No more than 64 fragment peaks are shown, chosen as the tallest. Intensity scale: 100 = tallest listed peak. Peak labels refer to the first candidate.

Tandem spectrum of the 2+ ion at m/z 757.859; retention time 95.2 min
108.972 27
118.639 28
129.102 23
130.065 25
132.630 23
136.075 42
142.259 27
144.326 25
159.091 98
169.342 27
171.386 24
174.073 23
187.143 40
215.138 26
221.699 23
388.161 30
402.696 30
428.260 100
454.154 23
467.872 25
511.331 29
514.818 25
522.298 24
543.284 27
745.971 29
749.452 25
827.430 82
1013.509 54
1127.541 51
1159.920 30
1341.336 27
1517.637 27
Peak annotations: {"W immonium": 159.091, "b(3)": 388.161, "y(4)": 428.260, "y(5)": 543.284, "y(8)": 827.430, "y(9)": 1013.509, "y(10)": 1127.541}
Matches:
* NSWNWNAVDVGPR [90%]
Molecular formula: C67H95N21O20
Calculated monoisotopic mass: 1513.7062 Da
Backbone bonds with an ion: 5 of 12
Taxon: Sparus aurata
Measured neutral mass: 1513.703 Da
Order not fixed by the main ion series: N1-W3, N6-V8, V10-R13

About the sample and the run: The material is from Sparus aurata. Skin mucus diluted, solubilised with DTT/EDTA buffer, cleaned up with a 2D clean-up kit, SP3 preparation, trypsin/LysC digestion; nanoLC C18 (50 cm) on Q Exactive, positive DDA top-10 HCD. Recorded for this sample: material: skin mucus; treatment: hypoxia. The digestion used trypsin. Data acquired on Q Exactive.